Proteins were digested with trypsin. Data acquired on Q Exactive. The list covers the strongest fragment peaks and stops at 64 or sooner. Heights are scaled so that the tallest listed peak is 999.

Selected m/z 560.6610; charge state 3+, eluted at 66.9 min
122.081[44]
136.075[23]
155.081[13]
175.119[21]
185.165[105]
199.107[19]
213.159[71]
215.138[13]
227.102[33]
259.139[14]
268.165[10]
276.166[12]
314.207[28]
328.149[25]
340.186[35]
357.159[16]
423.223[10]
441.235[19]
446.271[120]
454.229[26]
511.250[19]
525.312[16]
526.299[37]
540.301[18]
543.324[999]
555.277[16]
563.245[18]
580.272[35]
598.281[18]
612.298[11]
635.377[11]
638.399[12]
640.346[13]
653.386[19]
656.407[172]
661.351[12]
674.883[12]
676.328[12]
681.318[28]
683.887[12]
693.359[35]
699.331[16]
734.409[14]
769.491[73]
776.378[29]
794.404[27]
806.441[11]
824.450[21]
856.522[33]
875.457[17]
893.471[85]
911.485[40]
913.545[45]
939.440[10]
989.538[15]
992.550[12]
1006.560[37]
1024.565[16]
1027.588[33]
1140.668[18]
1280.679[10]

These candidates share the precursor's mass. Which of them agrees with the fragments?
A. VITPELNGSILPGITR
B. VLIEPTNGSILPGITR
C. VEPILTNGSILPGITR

It's A: VITPELNGSILPGITR.

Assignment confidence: near certain
Annotation: PG internal (155.081), y1 (175.119), a2 (185.165), TP internal (199.107), b2 (213.159), IT internal (215.138), PE internal (227.102), y2-NH3 (259.139), LPG internal (268.165), y2 (276.166), b3 (314.207), TPE internal (328.149), PEL internal (340.186), ITPE internal (441.235), y4 (446.271), PELN internal (454.229), PELNG internal (511.250), y5-H2O (525.312), y5-NH3 (526.299), b5 (540.301), y5 (543.324), PELNGS internal (598.281), b6-H2O (635.377), y6-H2O (638.399), b6 (653.386), y6 (656.407), y13-H2O++ (674.883), y13++ (683.887), y14++ (734.409), y7 (769.491), b8-H2O (806.441), b8 (824.450), y8 (856.522), b9-H2O (893.471), b9 (911.485), y9 (913.545), b10-H2O (1006.560), b10 (1024.565), y10 (1027.588), y11 (1140.668)